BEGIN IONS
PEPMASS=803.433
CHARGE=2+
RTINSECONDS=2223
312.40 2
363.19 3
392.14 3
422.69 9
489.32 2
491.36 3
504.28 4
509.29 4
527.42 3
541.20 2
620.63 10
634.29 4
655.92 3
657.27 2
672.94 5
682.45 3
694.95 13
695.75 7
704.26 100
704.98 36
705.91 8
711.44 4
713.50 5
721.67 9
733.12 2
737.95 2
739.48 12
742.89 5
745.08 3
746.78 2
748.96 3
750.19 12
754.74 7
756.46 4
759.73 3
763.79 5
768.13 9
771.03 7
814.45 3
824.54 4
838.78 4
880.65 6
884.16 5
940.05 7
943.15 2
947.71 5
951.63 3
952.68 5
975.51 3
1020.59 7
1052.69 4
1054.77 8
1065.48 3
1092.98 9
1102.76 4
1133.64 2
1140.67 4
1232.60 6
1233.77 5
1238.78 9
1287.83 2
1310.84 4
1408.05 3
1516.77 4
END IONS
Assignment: AKPAGETATFKITDR
Probability: 95%
Modifications: none
Intensity explained: 35%
Bond coverage: 7 of 14
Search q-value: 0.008
Protein match: DNA repair and recombination protein RadB (radB, A0A6C0UUY7)
Taxon: Haloferax volcanii
Measured neutral mass: 1604.851 Da
Stretches of unproven order: P3-A4, G5-E6, T9-K11, I12-R15
Labelled peaks:
m/z 504.28: y4
m/z 694.95: y13-18^2
m/z 704.26: y13^2
m/z 768.13: y14^2
m/z 880.65: y7
m/z 951.63: y8
m/z 1052.69: y9
m/z 1102.76: b11
m/z 1238.78: y11
m/z 1516.77: y14-18

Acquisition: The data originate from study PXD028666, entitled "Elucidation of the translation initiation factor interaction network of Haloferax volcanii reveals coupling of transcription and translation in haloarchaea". Taxon: Haloferax volcanii. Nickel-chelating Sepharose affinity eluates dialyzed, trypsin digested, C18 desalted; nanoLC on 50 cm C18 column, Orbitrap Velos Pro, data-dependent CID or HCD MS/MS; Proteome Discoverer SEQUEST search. Sample conditions: material: cytoplasmic extract, nickel affinity eluate; extract: His6-tag co-affinity isolation, tryptic digest. The digesting enzyme was trypsin. Mass spectrometer: LTQ Orbitrap Velos. Fragmentation method: CID. Fragment masses are of low resolution, good to about 0.5 m/z.